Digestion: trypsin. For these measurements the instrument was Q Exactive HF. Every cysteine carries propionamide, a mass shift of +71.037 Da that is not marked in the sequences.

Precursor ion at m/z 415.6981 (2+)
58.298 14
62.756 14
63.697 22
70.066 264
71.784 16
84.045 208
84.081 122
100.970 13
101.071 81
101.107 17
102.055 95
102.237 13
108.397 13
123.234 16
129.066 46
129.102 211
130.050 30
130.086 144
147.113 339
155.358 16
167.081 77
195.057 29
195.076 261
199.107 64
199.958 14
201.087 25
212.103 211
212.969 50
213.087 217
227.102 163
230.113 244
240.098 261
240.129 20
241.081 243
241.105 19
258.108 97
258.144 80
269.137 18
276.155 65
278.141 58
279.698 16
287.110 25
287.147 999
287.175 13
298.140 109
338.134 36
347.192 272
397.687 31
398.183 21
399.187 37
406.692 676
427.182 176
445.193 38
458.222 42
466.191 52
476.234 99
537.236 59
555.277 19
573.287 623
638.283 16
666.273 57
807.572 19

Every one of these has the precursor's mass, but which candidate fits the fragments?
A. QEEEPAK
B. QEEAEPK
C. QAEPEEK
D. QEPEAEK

Answer: D

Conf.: 99%
Explained peaks:
  70.066 Imm-P
  84.045 Imm-E-H2O
  84.081 Imm-K-NH3
  101.071 a(1)
  101.107 Imm-K
  102.055 Imm-E
  129.102 y(1)-H2O
  130.086 y(1)-NH3
  147.113 y(1)
  199.107 internal EP-CO
  201.087 internal EA
  227.102 internal EP
  230.113 a(2)
  240.098 b(2)-H2O
  241.081 b(2)-NH3
  258.108 b(2)
  258.144 y(2)-H2O
  276.155 y(2)
  278.141 y(5)-H2O 2+
  287.147 y(5) 2+
  298.140 internal PEA
  338.134 b(3)-NH3
  347.192 y(3)
  406.692 precursor-H2O 2+
  427.182 internal EPEA
  458.222 y(4)-H2O
  466.191 b(4)-H2O
  476.234 y(4)
  555.277 y(5)-H2O
  573.287 y(5)
  666.273 b(6)-H2O